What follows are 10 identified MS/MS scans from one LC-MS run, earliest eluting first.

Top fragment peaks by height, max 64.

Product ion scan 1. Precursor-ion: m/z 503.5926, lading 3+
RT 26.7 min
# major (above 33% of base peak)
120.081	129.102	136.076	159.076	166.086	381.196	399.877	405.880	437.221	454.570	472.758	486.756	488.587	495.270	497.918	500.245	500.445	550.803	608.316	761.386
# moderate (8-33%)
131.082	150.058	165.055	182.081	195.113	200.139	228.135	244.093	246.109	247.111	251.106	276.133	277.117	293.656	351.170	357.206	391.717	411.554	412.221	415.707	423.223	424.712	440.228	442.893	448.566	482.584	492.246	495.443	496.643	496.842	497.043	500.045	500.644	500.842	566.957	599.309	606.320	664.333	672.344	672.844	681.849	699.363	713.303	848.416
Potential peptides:
- RRATVEC[Carbamidomethyl]VKDQF (strong)
Monoisotopic mass: 1507.7565 Da
Error: -0.4 ppm
Intensity explained: 29%
Backbone bonds with an ion: 6 of 11
Matched peaks:
120.081	immonium F
166.086	y1
276.133	y2-H2O
277.117	y2-NH3
357.206	b6²⁺
437.221	b7²⁺
486.756	b8²⁺
497.918	p-NH3³⁺
550.803	b9²⁺
599.309	b10-H2O²⁺
608.316	b10²⁺
672.344	b11²⁺
672.844	b11²⁺ isotope

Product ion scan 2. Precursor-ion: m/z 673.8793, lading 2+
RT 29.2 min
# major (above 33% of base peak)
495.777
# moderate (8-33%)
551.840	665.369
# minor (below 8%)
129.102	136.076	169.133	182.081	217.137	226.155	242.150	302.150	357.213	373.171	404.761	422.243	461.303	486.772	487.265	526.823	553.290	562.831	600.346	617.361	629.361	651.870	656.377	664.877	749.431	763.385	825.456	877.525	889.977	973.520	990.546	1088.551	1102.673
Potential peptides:
- KLDPITGRSRGF (strong)
Monoisotopic mass: 1345.7466 Da
Error: -1.9 ppm
Intensity explained: 66%
Backbone bonds with an ion: 3 of 11
Matched peaks:
357.213	b3
486.772	y9-H2O²⁺
487.265	y9-NH3²⁺
495.777	y9²⁺
553.290	y10²⁺
562.831	b10²⁺
664.877	p-H2O²⁺
665.369	p-NH3²⁺
763.385	y7-NH3
973.520	y9-NH3
990.546	y9
1088.551	y10-NH3

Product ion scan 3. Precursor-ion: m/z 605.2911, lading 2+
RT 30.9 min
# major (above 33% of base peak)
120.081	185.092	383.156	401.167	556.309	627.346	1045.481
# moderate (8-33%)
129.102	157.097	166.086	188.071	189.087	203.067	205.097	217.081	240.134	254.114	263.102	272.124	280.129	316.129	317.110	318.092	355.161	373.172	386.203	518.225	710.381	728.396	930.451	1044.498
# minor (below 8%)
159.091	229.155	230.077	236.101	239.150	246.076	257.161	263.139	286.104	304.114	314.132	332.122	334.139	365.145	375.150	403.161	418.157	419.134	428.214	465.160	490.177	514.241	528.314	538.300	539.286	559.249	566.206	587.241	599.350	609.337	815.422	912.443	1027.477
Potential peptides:
- KQEGIATSDNF (very strong)
Monoisotopic mass: 1208.5673 Da
Error: +0.3 ppm
Intensity explained: 49%
Backbone bonds with an ion: 8 of 10
Matched peaks:
120.081	immonium F
166.086	y1
189.087	int. TS
203.067	int. SD
230.077	int. DN
239.150	b2-H2O
240.134	b2-NH3
257.161	b2
263.102	y2-NH3
280.129	y2
286.104	int. TSD-H2O
304.114	int. TSD
317.110	int. SDN
375.150	int. ATSD
386.203	b3
418.157	int. TSDN
428.214	int. QEGI
465.160	y4-NH3
514.241	b10-NH3²⁺
528.314	a5
538.300	b5-H2O
539.286	b5-NH3
556.309	b5
566.206	y5-NH3
599.350	a6
609.337	b6-H2O
627.346	b6
710.381	b7-H2O
728.396	b7
815.422	b8
912.443	b9-H2O
930.451	b9
1027.477	b10-NH3
1044.498	b10

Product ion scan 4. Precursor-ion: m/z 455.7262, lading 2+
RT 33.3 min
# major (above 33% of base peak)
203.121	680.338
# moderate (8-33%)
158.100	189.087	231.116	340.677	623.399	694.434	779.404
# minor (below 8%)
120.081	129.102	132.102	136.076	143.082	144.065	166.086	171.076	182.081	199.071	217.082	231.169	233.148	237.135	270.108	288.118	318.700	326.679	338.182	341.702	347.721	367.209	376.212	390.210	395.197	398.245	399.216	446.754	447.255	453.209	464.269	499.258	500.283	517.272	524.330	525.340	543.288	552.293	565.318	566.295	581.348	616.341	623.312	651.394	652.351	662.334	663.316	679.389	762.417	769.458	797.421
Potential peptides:
- MVGGLDRY (very strong)
Monoisotopic mass: 909.4378 Da
Error: +0.0 ppm
Intensity explained: 52%
Backbone bonds with an ion: 7 of 7
Matched peaks:
136.076	immonium Y
182.081	y1
203.121	a2
231.116	b2
338.182	y2
390.210	y7²⁺
453.209	y3
566.295	y4
623.312	y5
662.334	y6-H2O
663.316	y6-NH3
680.338	y6
779.404	y7

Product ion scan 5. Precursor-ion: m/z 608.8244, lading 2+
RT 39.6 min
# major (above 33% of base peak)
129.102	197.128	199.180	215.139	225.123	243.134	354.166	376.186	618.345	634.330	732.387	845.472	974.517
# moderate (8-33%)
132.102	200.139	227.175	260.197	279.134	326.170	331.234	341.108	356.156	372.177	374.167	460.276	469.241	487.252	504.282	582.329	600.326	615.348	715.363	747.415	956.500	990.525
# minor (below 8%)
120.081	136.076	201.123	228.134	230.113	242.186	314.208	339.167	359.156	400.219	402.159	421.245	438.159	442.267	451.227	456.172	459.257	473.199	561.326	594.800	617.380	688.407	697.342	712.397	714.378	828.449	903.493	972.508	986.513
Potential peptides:
- ELELNGTEAKL (very strong)
Monoisotopic mass: 1215.6347 Da
Error: -0.4 ppm
Intensity explained: 47%
Backbone bonds with an ion: 9 of 10
Matched peaks:
132.102	y1
200.139	int. AK
215.139	a2
225.123	b2-H2O
228.134	int. LN
242.186	y2-H2O
243.134	b2
260.197	y2
314.208	y3-NH3
331.234	y3
354.166	b3-H2O
359.156	int. GTEA
372.177	b3
402.159	int. NGTE
442.267	y4-H2O
460.276	y4
561.326	y5
618.345	y6
714.378	y7-H2O
715.363	y7-NH3
732.387	y7
828.449	y8-NH3
845.472	y8
956.500	y9-H2O
974.517	y9

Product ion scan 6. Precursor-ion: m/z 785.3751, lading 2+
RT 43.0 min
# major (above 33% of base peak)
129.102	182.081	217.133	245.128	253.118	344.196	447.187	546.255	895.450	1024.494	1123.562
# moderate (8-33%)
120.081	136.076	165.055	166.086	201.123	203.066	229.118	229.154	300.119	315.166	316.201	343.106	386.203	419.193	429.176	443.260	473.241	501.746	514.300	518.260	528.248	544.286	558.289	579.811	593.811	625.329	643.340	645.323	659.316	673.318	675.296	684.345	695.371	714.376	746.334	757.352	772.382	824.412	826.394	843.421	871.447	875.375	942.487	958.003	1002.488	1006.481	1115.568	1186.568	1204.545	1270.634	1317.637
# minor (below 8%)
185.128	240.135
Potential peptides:
- SDPFVEAEKSNLAY (very strong)
Monoisotopic mass: 1568.7359 Da
Error: -0.1 ppm
Intensity explained: 72%
Backbone bonds with an ion: 10 of 13
Matched peaks:
120.081	immonium F
136.076	immonium Y
182.081	y1
185.128	int. LA
201.123	int. VE-CO
203.066	b2
217.133	int. PF-CO
229.118	int. VE
245.128	int. PF
253.118	y2
300.119	b3
315.166	int. SNL
344.196	int. PFV
386.203	int. SNLA
419.193	a4
429.176	b4-H2O
443.260	int. KSNL
447.187	b4
473.241	int. PFVE
518.260	a5
528.248	b5-H2O
546.255	b5
659.316	b12²⁺
673.318	int. PFVEAE
675.296	b6
684.345	y12²⁺
695.371	y6
746.334	b7
824.412	y7
875.375	b8
895.450	y8
1006.481	y9-H2O
1024.494	y9
1123.562	y10
1204.545	b11
1270.634	y11
1317.637	b12

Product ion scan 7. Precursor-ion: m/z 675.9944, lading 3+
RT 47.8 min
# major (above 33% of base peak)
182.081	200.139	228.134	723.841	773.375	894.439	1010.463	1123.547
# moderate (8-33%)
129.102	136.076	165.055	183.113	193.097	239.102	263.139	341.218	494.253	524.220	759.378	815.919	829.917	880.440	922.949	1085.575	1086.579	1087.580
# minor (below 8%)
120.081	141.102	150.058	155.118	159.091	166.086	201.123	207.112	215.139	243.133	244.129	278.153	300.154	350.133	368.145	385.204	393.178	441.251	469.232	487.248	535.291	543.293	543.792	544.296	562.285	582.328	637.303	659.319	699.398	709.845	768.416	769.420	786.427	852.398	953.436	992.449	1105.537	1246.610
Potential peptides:
- SFPIRRDDGSWEVIEGY (strong)
Monoisotopic mass: 2024.9592 Da
Error: +1.1 ppm
Intensity explained: 38%
Backbone bonds with an ion: 7 of 16
Matched peaks:
120.081	immonium F
136.076	immonium Y
159.091	immonium W
182.081	y1
207.112	a2
239.102	y2
300.154	int. IEG
350.133	y3-H2O
368.145	y3
494.253	b8²⁺
562.285	y5-H2O
659.319	b11²⁺
723.841	b12²⁺
773.375	b13²⁺
829.917	b14²⁺
894.439	b15²⁺
922.949	b16²⁺

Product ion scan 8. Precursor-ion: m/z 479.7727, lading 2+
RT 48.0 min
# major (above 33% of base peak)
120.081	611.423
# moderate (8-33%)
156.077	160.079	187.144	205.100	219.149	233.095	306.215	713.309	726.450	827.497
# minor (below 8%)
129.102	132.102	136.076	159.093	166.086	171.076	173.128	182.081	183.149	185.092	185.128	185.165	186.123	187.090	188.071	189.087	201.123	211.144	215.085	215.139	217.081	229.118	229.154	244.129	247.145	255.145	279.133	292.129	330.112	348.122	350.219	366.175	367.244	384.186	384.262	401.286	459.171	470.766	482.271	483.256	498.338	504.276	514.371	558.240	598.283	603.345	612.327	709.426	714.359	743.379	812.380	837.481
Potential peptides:
- MTDPIRIL (very strong)
Monoisotopic mass: 957.5317 Da
Error: -0.9 ppm
Intensity explained: 53%
Backbone bonds with an ion: 7 of 7
Matched peaks:
132.102	y1
183.149	int. PI-CO
189.087	int. TD-CO
205.100	a2
211.144	int. PI
215.085	b2-H2O
217.081	int. TD
233.095	b2
306.215	y5²⁺
330.112	b3-H2O
348.122	b3
367.244	int. PIR
384.262	y3-NH3
401.286	y3
470.766	p-H2O²⁺
482.271	int. DPIR
514.371	y4
611.423	y5
709.426	y6-NH3
714.359	b6
726.450	y6
827.497	y7

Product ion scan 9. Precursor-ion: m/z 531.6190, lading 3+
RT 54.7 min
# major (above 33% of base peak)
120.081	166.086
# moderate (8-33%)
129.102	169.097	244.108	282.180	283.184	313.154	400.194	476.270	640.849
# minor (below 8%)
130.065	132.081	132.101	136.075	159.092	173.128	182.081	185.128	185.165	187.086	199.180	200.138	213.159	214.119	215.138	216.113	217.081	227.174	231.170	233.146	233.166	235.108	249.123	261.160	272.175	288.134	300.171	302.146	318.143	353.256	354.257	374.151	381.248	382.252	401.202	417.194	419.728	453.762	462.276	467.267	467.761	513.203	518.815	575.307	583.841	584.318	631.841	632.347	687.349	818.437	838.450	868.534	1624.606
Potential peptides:
- QRDPKNVLITDFF (very strong)
Monoisotopic mass: 1591.8358 Da
Error: -0.4 ppm
Intensity explained: 55%
Backbone bonds with an ion: 6 of 12
Matched peaks:
120.081	immonium F
166.086	y1
185.165	int. VL-CO
199.180	int. LI-CO
213.159	int. VL
214.119	int. NV
215.138	int. IT
217.081	int. TD
227.174	int. LI
249.123	b4²⁺
313.154	y2
400.194	b3
419.728	b7²⁺
467.267	b8-H2O²⁺
467.761	b8-NH3²⁺
476.270	b8²⁺
631.841	b11-H2O²⁺
640.849	b11²⁺
838.450	b7

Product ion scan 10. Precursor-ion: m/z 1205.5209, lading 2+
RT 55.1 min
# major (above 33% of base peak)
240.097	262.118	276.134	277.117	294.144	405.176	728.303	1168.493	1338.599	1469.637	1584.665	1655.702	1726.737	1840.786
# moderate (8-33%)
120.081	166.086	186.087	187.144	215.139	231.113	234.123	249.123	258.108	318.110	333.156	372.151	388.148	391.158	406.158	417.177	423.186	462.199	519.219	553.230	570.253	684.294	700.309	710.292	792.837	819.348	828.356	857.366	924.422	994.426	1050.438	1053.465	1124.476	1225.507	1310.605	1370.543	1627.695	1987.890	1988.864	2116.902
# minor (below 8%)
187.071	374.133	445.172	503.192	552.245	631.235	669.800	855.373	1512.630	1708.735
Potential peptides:
- TLDC[Carbamidomethyl]THPVEDGIMDAANFEQF (very strong)
Monoisotopic mass: 2409.0253 Da
Error: +0.8 ppm
Intensity explained: 89%
Backbone bonds with an ion: 15 of 20
Matched peaks:
120.081	immonium F
166.086	y1
186.087	int. AN
187.071	int. DA
187.144	a2
215.139	b2
234.123	int. NF-CO
240.097	int. EQ-H2O
258.108	int. EQ
262.118	int. NF
276.134	y2-H2O
277.117	y2-NH3
294.144	y2
318.110	int. MDA
333.156	int. ANF
372.151	int. DAAN
391.158	int. NFE
405.176	y3-H2O
406.158	y3-NH3
417.177	int. DGIM
423.186	y3
462.199	int. ANFE
519.219	int. NFEQ
552.245	y4-H2O
553.230	y4-NH3
570.253	y4
669.800	b12²⁺
684.294	y5
700.309	a6
710.292	b6-H2O
728.303	b6
792.837	b14²⁺
819.348	b15-H2O²⁺
828.356	b15²⁺
924.422	b8
994.426	b18²⁺
1050.438	b19-NH3²⁺
1053.465	b9
1168.493	b10
1225.507	b11
1310.605	a12
1338.599	b12
1469.637	b13
1584.665	b14
1655.702	b15
1708.735	b16-H2O
1726.737	b16
1840.786	b17
2116.902	b19

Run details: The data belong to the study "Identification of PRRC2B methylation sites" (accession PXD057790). Sample source (organism): Homo sapiens. Anti-HA immunoprecipitation from HEK 293T cells; S-trap digestion with chymotrypsin, reduction and alkylation, Oasis HLB cleanup; nanoAcquity nanoLC on Q Exactive Plus, DDA Top10; Proteome Discoverer search for arginine methylation. Proteolysis was carried out with chymotrypsin. Tandem mass spectra were obtained by HCD.